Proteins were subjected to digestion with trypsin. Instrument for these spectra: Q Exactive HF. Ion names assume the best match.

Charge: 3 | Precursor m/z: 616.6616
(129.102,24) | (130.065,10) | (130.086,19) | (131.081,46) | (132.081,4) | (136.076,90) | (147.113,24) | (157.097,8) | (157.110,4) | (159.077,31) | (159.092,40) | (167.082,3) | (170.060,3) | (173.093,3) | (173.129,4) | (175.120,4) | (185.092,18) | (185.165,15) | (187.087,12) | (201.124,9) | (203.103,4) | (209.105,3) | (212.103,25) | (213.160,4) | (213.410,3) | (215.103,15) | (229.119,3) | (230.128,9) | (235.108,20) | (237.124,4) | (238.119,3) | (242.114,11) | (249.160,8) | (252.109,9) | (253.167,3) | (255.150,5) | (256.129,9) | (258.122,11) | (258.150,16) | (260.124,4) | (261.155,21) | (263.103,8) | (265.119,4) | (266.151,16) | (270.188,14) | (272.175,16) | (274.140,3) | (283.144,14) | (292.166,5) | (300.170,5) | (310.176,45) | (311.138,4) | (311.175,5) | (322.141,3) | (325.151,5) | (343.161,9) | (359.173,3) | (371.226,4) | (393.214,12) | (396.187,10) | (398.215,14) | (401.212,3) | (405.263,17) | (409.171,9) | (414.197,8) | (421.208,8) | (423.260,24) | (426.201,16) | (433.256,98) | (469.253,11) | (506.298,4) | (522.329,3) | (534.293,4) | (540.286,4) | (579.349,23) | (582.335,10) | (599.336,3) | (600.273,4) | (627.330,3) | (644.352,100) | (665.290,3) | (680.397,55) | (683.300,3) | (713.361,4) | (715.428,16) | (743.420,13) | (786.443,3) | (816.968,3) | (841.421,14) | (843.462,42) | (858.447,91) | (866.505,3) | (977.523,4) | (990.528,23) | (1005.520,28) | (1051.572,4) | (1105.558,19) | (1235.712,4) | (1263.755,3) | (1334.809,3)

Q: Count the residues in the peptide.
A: The peptide has 15 residues.

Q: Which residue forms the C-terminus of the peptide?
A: Lysine, K.

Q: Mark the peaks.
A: 147.113 -> y1 +K; 310.176 -> y2 +Y; 423.260 -> y3 +I; 522.329 -> y4 +V; 579.349 -> y5 +G; 680.397 -> y6 +T; 843.462 -> y7 +Y; 990.528 -> y8 +F; 1105.558 -> y9 +D; 433.256 -> b3 +RLY; 644.352 -> b5 +PN; 743.420 -> b6 +V; 858.447 -> b7 +D; 1005.520 -> b8 +F; 713.361 -> b12++; 129.102 -> y1-H2O; 130.086 -> y1-NH3; 292.166 -> y2-H2O; 253.167 -> b2-NH3; 627.330 -> b5-NH3; 841.421 -> b7-NH3; 405.263 -> a3; 715.428 -> a6; 977.523 -> a8; 131.081 -> internal TG-CO; 157.097 -> internal GV; 159.077 -> internal TG; 185.165 -> internal VI-CO; 212.103 -> internal PN; 213.160 -> internal VI; 215.103 -> internal VD; 235.108 -> internal DF-CO; 237.124 -> internal YT-CO; 263.103 -> internal DF; 265.119 -> internal YT; 283.144 -> internal FY-CO; 311.138 -> internal FY; 322.141 -> internal YTG; 371.226 -> internal TGVI; 421.208 -> internal YTGV; 426.201 -> internal PNVD; 136.076 -> imm. Y

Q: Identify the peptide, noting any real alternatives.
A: RLYPNVDFYTGVIYK
Confidence in the match: 99%
Not ruled out: none close

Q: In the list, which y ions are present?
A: y1, y2, y3, y4, y5, y6, y7, y8 and y9.

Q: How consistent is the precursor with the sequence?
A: Theory gives m/z 616.6612; the error is then +0.6 ppm.

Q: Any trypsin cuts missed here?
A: Count: 1. Location: after R1.